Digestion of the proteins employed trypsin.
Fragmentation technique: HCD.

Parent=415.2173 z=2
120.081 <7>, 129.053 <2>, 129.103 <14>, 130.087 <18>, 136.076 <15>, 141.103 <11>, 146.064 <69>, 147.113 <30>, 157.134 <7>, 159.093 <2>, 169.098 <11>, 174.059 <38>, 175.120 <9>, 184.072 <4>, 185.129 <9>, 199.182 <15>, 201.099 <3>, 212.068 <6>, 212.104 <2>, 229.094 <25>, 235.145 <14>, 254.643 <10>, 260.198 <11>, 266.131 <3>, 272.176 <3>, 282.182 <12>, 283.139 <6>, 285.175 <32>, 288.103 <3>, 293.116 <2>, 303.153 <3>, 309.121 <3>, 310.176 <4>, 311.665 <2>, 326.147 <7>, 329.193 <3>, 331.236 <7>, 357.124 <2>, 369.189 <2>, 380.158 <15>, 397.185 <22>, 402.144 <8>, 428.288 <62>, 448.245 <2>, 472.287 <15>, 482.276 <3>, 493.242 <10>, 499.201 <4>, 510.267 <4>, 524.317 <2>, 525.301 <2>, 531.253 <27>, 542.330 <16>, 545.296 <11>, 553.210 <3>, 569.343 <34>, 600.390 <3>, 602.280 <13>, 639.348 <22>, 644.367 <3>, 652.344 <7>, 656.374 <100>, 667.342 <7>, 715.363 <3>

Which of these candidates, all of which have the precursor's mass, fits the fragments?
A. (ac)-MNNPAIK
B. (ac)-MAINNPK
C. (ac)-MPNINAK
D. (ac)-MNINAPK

A

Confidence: almost certain, 99%
Identified fragments: 129.103 is y1-H2O; 130.087 is y1-NH3; 141.103 is internal-PA-CO; 146.064 is a1; 147.113 is y1; 157.134 is internal-AI-CO; 169.098 is internal-PA; 174.059 is b1; 185.129 is internal-AI; 201.099 is internal-NN-CO; 212.104 is internal-NP; 229.094 is internal-NN; 260.198 is y2; 282.182 is internal-PAI; 283.139 is internal-NPA; 288.103 is b2; 326.147 is internal-NNP; 331.236 is y3; 397.185 is internal-NNPA; 402.144 is b3; 428.288 is y4; 499.201 is b4; 525.301 is y5-NH3; 542.330 is y5; 553.210 is b5-NH3; 639.348 is y6-NH3; 656.374 is y6